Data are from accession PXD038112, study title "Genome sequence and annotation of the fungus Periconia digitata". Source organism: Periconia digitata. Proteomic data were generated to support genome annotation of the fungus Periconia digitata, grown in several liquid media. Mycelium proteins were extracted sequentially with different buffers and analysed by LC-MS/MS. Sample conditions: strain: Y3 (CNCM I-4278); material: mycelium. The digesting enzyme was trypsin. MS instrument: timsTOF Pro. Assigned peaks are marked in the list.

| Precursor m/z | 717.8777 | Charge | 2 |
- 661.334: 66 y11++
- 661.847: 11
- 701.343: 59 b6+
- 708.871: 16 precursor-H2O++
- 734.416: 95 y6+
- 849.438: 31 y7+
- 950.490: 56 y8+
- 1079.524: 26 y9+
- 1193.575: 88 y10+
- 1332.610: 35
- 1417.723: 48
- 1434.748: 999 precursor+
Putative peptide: IKNETDPTLTFR [secure]
Formula: C63H103N17O21
Calculated mass: 1433.7514 Da
Mass error: -7.4 ppm
Share of listed intensity explained: 94%
Organism: Periconia digitata